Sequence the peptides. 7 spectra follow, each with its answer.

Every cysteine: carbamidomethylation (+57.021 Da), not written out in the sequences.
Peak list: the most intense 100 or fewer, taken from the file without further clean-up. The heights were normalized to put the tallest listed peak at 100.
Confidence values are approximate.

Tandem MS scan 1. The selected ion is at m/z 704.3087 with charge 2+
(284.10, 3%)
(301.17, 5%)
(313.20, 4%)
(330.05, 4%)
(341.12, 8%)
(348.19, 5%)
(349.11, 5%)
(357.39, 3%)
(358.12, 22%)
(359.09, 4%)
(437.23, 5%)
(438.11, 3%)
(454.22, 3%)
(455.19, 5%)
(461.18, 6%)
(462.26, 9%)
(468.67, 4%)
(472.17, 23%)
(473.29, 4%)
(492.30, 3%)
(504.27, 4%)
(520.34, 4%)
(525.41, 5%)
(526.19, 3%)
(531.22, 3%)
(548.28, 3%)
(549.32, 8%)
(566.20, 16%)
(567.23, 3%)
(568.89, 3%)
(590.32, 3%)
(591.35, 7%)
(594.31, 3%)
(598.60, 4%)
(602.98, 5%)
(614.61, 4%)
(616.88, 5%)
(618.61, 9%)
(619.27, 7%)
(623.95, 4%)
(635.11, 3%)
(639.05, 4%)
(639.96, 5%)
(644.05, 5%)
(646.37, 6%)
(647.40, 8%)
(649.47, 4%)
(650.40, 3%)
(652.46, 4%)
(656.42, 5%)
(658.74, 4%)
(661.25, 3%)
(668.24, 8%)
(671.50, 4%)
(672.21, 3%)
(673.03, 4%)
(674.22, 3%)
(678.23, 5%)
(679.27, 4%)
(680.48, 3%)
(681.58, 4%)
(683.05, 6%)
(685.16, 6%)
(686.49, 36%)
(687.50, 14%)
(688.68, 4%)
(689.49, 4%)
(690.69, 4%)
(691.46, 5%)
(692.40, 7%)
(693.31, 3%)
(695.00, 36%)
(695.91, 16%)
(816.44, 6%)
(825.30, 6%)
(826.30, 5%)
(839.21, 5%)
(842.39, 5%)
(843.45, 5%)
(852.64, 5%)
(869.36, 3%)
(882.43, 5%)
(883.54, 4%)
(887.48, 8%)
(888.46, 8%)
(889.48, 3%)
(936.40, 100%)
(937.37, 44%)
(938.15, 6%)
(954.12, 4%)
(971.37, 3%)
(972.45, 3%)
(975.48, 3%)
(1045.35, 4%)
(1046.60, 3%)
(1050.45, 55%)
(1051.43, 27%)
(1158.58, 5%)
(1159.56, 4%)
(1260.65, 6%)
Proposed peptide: NGWNPCIEFDR - firm, 99%
Matched intensity: 48% | Stretches of unproven order: N1-G2, P5-I7, F9-R11
Peak assignments: a3 = 330.05, b3-NH3 = 341.12, b3 = 358.12, b3 isotope = 359.09, y3 = 437.23, b4-H2O = 454.22, b4-NH3 = 455.19, b4 = 472.17, b4 isotope = 473.29, y4 = 566.20, y4 isotope = 567.23, y9++ = 618.61, prec-H2O++ = 695.00, b7-NH3 = 825.30, b7 = 842.39, y7 = 936.40, y7 isotope = 937.37, b8 = 971.37, y8 = 1050.45, y8 isotope = 1051.43

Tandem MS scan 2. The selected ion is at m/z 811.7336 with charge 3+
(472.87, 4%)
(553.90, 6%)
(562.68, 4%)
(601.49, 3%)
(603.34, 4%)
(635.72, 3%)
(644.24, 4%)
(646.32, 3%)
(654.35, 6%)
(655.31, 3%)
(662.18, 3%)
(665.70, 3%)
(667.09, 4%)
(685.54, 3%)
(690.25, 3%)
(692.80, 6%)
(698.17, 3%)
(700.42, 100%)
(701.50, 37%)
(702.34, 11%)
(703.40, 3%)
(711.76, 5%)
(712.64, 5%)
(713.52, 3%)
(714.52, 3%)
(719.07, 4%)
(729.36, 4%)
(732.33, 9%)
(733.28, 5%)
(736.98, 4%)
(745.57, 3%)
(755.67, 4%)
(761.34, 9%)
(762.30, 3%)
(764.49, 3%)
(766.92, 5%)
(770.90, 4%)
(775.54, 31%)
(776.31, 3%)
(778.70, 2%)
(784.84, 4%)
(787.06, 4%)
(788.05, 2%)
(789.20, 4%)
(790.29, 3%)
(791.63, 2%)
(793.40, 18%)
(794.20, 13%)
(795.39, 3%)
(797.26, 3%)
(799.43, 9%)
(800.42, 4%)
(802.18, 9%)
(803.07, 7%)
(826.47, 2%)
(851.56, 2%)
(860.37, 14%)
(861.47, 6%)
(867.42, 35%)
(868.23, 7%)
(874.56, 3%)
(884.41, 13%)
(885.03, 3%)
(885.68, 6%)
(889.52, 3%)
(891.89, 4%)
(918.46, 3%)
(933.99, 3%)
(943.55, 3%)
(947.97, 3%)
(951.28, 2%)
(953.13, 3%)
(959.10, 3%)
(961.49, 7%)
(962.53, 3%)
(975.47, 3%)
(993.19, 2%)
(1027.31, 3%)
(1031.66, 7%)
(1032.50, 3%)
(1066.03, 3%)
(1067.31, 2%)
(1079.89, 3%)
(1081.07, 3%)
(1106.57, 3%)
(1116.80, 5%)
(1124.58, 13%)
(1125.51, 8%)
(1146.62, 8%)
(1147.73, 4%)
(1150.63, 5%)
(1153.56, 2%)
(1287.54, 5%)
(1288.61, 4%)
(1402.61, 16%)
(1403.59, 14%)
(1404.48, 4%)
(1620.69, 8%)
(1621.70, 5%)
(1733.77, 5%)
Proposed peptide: FPSSEALQTYYDFAIPDIVEK - firm, 99%
Matched intensity: 56% | Stretches of unproven order: F1-L7, D17-K21
Peak assignments: y5 = 603.34, y6 = 700.42, y6 isotope = 701.50, b7 = 732.33, b7 isotope = 733.28, y12++ = 736.98, b13++ = 775.54, b14-H2O++ = 802.18, y14++ = 851.56, b8 = 860.37, b8 isotope = 861.47, b15++ = 867.42, y8 = 884.41, b9 = 961.49, b9 isotope = 962.53, y9 = 1031.66, y9 isotope = 1032.50, b10 = 1124.58, b10 isotope = 1125.51, y10 = 1146.62, y10 isotope = 1147.73, b11 = 1287.54, b11 isotope = 1288.61, b12 = 1402.61, b12 isotope = 1403.59, b14 = 1620.69, b14 isotope = 1621.70, b15 = 1733.77

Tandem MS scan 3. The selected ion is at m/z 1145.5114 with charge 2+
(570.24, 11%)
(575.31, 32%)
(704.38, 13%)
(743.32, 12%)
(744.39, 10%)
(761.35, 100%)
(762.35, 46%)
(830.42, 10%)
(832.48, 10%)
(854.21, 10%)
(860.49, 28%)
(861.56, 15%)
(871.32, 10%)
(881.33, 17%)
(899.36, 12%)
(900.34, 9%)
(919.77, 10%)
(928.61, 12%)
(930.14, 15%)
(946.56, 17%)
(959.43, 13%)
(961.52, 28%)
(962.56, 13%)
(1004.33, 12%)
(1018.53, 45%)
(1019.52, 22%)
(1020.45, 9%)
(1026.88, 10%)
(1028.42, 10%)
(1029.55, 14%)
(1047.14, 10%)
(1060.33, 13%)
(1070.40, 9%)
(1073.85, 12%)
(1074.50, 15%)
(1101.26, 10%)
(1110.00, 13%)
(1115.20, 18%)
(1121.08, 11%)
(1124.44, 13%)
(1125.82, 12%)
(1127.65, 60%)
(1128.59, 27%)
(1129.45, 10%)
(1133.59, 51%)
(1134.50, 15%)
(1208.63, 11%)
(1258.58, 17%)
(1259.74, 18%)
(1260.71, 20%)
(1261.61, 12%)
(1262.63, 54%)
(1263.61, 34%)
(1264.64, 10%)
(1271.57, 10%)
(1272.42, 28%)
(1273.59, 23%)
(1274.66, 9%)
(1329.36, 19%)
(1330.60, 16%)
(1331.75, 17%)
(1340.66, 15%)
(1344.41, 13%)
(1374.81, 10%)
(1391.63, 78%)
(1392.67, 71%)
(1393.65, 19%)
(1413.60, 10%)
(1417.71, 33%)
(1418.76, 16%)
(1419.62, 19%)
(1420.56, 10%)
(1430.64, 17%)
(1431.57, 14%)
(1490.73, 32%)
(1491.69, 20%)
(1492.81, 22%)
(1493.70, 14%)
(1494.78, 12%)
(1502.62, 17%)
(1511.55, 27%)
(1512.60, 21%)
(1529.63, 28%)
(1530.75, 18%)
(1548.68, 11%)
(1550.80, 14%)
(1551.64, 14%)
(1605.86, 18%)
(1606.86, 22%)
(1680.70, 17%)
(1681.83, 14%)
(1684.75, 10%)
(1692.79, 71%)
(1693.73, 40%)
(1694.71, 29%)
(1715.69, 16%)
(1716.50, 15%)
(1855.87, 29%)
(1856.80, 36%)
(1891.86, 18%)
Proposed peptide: YDGVYSDVEEDGTVGETWLR - firm, 99%
Matched intensity: 57% | Stretches of unproven order: Y1-V4, T17-R20
Peak assignments: a5 = 570.24, y4 = 575.31, y5 = 704.38, y6 = 761.35, y6 isotope = 762.35, y7 = 860.49, y7 isotope = 861.56, a8 = 871.32, b8-H2O = 881.33, b8 = 899.36, y16++ = 928.61, y8 = 961.52, y8 isotope = 962.56, y9 = 1018.53, y9 isotope = 1019.52, b9 = 1028.42, y10 = 1133.59, y10 isotope = 1134.50, y11 = 1262.63, y11 isotope = 1263.61, b11 = 1272.42, b11 isotope = 1273.59, y12 = 1391.63, y12 isotope = 1392.67, b13 = 1430.64, b13 isotope = 1431.57, y13 = 1490.73, y13 isotope = 1491.69, b14-H2O = 1511.55, b14-H2O isotope = 1512.60, b14 = 1529.63, b14 isotope = 1530.75, y14 = 1605.86, y14 isotope = 1606.86, y15 = 1692.79, y15 isotope = 1693.73, b16 = 1715.69, b16 isotope = 1716.50, y16 = 1855.87, y16 isotope = 1856.80

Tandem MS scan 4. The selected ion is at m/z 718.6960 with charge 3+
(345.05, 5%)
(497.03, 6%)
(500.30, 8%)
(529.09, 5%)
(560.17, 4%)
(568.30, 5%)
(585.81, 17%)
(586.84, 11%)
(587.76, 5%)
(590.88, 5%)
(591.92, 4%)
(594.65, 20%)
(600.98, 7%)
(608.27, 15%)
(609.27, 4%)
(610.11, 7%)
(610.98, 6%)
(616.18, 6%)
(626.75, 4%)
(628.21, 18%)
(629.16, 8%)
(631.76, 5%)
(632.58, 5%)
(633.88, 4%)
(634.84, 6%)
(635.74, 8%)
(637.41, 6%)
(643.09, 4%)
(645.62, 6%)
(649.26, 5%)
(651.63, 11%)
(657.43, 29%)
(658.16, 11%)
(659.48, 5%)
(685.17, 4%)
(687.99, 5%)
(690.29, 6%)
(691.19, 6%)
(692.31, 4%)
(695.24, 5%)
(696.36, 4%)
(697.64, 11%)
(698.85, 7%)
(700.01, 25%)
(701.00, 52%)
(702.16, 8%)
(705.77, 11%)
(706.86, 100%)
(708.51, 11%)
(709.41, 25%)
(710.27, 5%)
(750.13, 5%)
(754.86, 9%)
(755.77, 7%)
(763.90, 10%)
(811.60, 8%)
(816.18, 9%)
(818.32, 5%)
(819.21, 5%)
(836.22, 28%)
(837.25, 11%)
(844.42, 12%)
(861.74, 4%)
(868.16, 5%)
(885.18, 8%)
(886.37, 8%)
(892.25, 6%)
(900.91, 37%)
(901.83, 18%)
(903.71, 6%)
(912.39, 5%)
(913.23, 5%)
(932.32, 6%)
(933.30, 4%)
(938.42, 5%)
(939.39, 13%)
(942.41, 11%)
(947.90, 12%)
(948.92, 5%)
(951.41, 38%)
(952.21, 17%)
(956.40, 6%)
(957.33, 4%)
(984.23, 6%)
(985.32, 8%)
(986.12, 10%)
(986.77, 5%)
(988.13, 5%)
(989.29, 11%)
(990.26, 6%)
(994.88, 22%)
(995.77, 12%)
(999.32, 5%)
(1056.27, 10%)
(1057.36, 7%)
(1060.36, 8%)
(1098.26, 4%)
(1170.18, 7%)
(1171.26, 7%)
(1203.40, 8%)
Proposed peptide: EIGNTIEQVNGYDINYALK - good, 90%
Matched intensity: 15% | Stretches of unproven order: E1-I6, E7-Q8, D13-I14, N15-K19
Peak assignments: y10++ = 585.81, y5 = 608.27, y5 isotope = 609.27, b6 = 628.21, b6 isotope = 629.16, y11++ = 635.74, b13-H2O++ = 708.51, y13++ = 763.90, y7 = 836.22, y7 isotope = 837.25, b8 = 885.18, y8 = 999.32, y9 = 1056.27, y9 isotope = 1057.36

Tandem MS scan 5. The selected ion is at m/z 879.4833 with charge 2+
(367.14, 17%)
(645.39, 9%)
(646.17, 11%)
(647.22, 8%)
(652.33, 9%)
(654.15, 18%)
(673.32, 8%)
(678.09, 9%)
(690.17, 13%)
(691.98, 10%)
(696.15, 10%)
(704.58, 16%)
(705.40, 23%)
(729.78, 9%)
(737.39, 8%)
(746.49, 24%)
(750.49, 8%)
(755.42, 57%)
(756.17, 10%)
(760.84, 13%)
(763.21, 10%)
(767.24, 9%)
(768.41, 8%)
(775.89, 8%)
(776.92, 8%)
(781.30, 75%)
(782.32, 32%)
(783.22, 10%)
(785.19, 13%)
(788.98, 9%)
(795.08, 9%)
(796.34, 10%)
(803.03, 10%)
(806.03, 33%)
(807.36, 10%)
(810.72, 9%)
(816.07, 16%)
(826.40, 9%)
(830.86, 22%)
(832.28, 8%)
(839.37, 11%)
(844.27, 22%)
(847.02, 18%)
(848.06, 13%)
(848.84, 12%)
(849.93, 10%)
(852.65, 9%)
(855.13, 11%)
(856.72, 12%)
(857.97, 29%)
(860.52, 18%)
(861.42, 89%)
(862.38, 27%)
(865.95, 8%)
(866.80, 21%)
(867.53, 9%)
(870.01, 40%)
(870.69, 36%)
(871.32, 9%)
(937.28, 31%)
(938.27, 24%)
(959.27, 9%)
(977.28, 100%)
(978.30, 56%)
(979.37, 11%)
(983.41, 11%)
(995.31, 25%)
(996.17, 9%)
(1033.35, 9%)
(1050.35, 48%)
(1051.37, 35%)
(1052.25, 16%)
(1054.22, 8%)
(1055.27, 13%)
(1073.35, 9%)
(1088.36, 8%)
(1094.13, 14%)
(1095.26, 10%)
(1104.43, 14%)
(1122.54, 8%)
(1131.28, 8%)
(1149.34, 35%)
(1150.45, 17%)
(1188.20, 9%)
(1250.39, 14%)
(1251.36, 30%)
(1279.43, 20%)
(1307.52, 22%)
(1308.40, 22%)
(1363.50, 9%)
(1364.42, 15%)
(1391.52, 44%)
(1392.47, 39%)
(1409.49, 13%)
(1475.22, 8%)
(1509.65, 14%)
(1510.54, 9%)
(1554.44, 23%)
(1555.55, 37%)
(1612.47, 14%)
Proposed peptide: FTTTGTVLRPGFIYGK - firm, 99%
Matched intensity: 42% | Stretches of unproven order: F1-T2, G5-T6, P10-G11, F12-I13, Y14-K16
Peak assignments: y12++ = 654.15, b7-H2O = 690.17, y14++ = 755.42, y7-H2O = 763.21, y7 = 781.30, y7 isotope = 782.32, y15++ or b15++ = 806.03, prec-H2O++ = 870.01, y8 = 937.28, b9-H2O = 959.27, b9 = 977.28, b9 isotope = 978.30, y9-NH3 = 1033.35, y9 = 1050.35, y9 isotope = 1051.37, b11 = 1131.28, y10 = 1149.34, y10 isotope = 1150.45, y11 or a12 = 1250.39, y12 = 1307.52, y12 isotope = 1308.40, b13 = 1391.52, b13 isotope = 1392.47, y14 = 1509.65, y14 isotope = 1510.54

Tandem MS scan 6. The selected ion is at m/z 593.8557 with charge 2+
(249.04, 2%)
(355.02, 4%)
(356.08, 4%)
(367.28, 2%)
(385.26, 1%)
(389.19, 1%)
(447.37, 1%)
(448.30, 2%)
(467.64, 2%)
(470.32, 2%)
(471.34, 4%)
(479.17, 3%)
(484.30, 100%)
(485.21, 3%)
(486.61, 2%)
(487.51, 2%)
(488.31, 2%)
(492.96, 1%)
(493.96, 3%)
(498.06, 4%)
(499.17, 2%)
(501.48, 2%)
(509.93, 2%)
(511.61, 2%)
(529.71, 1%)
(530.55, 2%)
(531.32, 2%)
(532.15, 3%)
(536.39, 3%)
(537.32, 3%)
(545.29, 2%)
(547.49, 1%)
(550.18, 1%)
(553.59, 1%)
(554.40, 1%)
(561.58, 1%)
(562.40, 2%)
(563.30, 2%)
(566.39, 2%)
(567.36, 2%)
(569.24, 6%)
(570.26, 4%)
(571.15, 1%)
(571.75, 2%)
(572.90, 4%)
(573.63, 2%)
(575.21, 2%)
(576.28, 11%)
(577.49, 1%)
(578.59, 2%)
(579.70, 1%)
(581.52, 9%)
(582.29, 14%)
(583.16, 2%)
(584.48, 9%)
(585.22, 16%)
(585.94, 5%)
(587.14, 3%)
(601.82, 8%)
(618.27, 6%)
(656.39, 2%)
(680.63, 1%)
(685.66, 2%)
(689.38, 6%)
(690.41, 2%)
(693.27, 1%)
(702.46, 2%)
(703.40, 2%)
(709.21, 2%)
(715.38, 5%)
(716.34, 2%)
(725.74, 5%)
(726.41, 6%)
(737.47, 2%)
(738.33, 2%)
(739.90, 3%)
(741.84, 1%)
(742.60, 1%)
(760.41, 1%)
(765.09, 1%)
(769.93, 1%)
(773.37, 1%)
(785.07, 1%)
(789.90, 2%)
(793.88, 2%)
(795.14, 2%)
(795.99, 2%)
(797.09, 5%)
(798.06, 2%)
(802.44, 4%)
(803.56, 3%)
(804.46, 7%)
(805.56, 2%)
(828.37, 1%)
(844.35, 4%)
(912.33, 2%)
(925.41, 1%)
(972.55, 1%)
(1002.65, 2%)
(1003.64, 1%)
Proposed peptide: IASLLASPSTVK - good, 90%
Matched intensity: 10% | Stretches of unproven order: I1-A2, S3-L4, S7-K12
Peak assignments: b4-H2O = 367.28, b6 = 569.24, prec-H2O++ = 584.48, y6 = 618.27, y7 = 689.38, y7 isotope = 690.41, y8 = 802.44, y10 = 1002.65, y10 isotope = 1003.64

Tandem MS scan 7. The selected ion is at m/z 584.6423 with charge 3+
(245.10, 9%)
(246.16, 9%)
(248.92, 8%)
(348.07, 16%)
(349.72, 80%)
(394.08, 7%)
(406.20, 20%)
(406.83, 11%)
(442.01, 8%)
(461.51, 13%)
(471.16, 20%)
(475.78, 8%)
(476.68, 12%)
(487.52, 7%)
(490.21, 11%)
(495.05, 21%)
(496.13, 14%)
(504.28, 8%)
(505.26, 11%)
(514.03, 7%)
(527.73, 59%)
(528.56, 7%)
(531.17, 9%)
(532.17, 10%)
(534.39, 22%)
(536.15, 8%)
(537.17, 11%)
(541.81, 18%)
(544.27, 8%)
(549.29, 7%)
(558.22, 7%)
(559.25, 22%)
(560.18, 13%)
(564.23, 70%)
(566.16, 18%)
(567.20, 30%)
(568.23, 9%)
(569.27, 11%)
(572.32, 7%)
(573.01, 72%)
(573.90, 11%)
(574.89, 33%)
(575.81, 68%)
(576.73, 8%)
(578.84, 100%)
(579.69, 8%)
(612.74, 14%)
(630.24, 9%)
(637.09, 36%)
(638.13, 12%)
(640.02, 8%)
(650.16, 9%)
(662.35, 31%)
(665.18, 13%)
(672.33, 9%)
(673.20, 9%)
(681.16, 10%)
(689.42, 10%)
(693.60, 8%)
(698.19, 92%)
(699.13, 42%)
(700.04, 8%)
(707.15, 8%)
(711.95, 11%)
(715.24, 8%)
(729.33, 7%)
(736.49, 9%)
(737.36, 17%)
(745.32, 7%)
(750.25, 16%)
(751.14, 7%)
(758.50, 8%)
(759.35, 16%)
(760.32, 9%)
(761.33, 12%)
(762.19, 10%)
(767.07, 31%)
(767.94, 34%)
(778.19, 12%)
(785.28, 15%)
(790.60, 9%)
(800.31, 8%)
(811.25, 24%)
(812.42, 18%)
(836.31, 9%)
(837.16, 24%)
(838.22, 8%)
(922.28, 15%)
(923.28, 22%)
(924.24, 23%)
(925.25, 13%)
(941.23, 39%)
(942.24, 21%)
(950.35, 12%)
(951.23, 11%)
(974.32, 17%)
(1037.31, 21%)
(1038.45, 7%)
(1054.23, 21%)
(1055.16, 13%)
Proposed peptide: AFFANNLYLPQQTPK - good, 90%
Matched intensity: 34% | Stretches of unproven order: A1-F2, A4-N6, P10-K15
Peak assignments: y6++ = 349.72, y7++ = 406.20, b8++ = 471.16, y8++ = 487.52, b9++ = 527.73, y9++ = 544.27, prec-H2O+++ = 578.84, b6 = 665.18, y12++ = 693.60, y6 = 698.19, y6 isotope = 699.13, y13++ = 767.07, b7 = 778.19, y7 = 811.25, b8 = 941.23, b8 isotope = 942.24, y8 = 974.32, b9 = 1054.23, b9 isotope = 1055.16

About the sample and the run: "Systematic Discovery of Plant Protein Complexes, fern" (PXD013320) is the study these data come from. This one is from Ceratopteris richardii. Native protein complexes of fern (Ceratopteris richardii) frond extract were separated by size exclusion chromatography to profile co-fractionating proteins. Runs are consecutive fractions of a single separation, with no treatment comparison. The digest was prepared with trypsin. Instrument | Orbitrap Fusion. Fragment m/z values are accurate only to about 0.5.